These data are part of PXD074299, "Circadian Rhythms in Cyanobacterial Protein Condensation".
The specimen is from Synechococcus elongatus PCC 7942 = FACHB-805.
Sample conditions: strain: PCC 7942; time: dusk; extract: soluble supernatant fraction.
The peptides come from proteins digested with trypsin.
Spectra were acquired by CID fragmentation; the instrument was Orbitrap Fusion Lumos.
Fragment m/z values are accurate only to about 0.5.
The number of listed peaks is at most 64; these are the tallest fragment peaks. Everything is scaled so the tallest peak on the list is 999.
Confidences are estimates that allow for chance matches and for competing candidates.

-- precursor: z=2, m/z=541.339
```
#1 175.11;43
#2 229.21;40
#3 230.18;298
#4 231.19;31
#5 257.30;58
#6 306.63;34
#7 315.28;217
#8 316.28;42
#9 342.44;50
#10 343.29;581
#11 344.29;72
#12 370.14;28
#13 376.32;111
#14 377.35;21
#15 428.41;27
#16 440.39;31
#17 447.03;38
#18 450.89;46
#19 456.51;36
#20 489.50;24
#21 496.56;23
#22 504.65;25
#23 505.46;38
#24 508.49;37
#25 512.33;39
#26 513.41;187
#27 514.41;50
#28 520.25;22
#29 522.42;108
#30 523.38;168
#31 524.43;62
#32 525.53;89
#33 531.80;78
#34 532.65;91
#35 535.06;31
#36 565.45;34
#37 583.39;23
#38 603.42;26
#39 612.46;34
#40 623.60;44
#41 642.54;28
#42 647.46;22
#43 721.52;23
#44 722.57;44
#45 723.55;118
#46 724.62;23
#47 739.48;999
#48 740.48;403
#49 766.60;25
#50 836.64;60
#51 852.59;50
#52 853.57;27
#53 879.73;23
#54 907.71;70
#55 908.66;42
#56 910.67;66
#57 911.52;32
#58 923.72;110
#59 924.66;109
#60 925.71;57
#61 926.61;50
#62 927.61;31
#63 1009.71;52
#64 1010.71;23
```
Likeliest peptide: [TMT6plex]-LPPWLAR
Assignment confidence: good, 90%
Modifications: a TMT 6/10/11-plex tag on the N-terminus; Calculated monoisotopic mass: 1080.6647 Da; Explained intensity: 51%; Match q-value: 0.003; Source protein: Cbb3-type cytochrome oxidase subunit 1-like (Synpcc7942_0202, Q31RT5); Organism: Synechococcus elongatus; Measured neutral mass: 1080.663 Da; Stretches of unproven order: P3-W4
Peak annotations:
- y1 +R, 175.11
- y5, 642.54
- y6 +P, 739.48
- b1 +[TMT6plex]-L, 343.29
- b2 +P, 440.39
- b4 +PW, 723.55
- b5 +L, 836.64
- b6 +A, 907.71
- y2-NH3, 229.21
- y6-H2O, 721.52
- y6-NH3, 722.57
- a1, 315.28
- precursor-H2O++, 532.65
- b4 13C, 724.62
- y6 13C, 740.48
- b6 13C, 908.66